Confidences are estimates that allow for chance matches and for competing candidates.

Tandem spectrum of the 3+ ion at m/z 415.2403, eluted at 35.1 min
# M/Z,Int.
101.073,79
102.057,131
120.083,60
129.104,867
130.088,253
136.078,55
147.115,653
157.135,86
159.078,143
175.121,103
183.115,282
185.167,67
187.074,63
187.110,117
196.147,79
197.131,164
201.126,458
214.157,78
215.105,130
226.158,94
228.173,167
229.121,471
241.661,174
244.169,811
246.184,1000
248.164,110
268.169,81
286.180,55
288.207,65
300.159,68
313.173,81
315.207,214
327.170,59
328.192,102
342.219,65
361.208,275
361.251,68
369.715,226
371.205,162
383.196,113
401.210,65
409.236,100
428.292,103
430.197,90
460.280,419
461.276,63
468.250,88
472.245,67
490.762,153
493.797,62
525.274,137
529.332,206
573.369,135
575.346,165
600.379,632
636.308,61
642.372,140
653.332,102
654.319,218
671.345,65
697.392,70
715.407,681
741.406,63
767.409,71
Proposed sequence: QIKDGEIVDVK
Conf.: firm
Calculated monoisotopic mass: 1242.6820 Da; Intensity explained: 40%; Measured neutral mass: 1242.699 Da; Residues whose order the peaks leave open: Q1-E6, V8-D9
Matched peaks:
| m/z | ion |
|---|---|
| 246.184 | y2 |
| 129.104 | y1-H2O |
| 147.115 | y1 |
| 460.280 | y4 |
| 130.088 | y1-NH3 |
| 654.319 | b6-NH3 |
| 228.173 | y2-H2O |
| 490.762 | b9-H2O++ |
| 525.274 | b5-NH3 |
| 573.369 | y5 |
| 102.057 | imm. E |
| 328.192 | int. IVD |
| 653.332 | b6-H2O |
| 409.236 | p-H2O+++ |
| 430.197 | int. KDGE |
| 468.250 | b4-NH3 |
| 101.073 | a1 |
| 214.157 | a2 |
| 767.409 | b7-NH3 |
| 671.345 | b6 |
| 327.170 | b6-H2O++ |
Likely interfering peptide: LDATLAPK (2+), giving b2 229.121, y2 244.169, b3 300.159, y3 315.207, b4 401.210, y4 428.292, y6 600.379, y7 715.407

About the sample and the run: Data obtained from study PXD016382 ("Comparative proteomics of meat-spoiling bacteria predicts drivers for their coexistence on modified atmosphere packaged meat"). The enzyme used for digestion was trypsin. Spectra were recorded on Q Exactive HF-X using HCD fragmentation.